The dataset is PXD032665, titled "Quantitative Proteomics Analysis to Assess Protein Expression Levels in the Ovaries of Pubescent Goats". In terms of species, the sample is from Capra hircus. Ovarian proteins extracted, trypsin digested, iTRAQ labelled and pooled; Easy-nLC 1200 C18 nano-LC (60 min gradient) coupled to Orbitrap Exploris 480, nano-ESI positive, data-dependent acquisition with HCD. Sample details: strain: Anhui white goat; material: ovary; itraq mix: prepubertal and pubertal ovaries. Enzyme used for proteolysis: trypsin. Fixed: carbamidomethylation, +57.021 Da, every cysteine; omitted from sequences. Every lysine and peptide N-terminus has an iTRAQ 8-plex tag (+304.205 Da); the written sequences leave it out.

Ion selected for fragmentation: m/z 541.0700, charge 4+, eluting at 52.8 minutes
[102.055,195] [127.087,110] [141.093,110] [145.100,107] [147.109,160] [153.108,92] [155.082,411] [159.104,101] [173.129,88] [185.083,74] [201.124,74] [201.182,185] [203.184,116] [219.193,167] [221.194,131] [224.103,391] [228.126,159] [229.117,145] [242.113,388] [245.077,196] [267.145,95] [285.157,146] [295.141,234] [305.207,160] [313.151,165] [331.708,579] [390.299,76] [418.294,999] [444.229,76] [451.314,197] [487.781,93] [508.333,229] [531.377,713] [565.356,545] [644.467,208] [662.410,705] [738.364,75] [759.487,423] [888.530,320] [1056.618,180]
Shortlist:
#1 LILDEVSLPGSAPGGK (almost certain)
Mods: only the fixed ones
Precursor error: -4.9 ppm
Explained intensity: 76%
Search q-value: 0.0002
Observed mass: 2160.251 Da
Order not shown by the fragments: V6-L8, P9-A12
Peak annotations: 451.314 y_1, 508.333 y_2, 565.356 y_3, 662.410 y_4, 331.708 y_4(2+), 487.781 y_8(2+), 418.294 b_1, 531.377 b_2, 644.467 b_3, 759.487 b_4, 888.530 b_5, 1056.618 b_7-H2O, 390.299 a_1, 127.087 PG-CO internal, 155.082 PG internal, 173.129 SL-CO internal, 201.124 SL internal, 224.103 PGS-H2O internal, 229.117 LD internal, 242.113 PGS internal, 245.077 DE internal, 102.055 immonium E